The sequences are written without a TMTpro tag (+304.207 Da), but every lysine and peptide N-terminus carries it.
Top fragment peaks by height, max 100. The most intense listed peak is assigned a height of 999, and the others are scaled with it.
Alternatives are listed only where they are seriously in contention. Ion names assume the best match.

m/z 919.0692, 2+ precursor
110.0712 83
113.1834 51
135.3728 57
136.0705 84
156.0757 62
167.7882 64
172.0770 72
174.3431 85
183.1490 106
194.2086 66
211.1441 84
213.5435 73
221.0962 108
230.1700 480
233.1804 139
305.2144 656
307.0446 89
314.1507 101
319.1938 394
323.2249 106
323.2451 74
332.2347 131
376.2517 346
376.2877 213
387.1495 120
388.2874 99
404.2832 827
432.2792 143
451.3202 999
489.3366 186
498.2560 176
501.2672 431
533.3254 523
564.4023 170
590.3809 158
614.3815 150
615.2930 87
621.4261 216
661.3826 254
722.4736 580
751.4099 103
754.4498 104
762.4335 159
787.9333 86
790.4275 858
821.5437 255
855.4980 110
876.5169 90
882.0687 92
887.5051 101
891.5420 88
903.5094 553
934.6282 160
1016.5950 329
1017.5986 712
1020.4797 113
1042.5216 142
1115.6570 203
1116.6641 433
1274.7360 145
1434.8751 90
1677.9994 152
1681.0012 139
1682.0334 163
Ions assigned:
ion	m/z
y1 +K	451.3202
y2 +I	564.4023
y3 +G	621.4261
y4 +T	722.4736
y5 +V	821.5437
y6 +L	934.6282
b1 +V	404.2832
b2 +E	533.3254
b3 +Q	661.3826
b4 +E	790.4275
b5 +I	903.5094
b6 +L	1016.5950
b7 +V	1115.6570
a1	376.2877
a4	762.4335
int. EQE	387.1495
whole tag	305.2144
Best hit: VEQEILVTGIK
Estimated confidence: near certain
Theoretical neutral mass: 1836.1217 Da
Precursor error: +1.1 ppm
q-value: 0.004
Protein match: ATP synthase F(1) complex catalytic subunit beta, mitochondrial (Atp5f1b, P56480)
Protein positions: 178-188
Taxon: Mus musculus
Observed mass: 1836.124 Da
Specificity: one end was not made by the enzyme
Order not fixed by the main ion series: none

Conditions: In terms of species, the sample is from Mus musculus. Proteins were subjected to digestion with trypsin. The spectra were recorded on Orbitrap Fusion Lumos.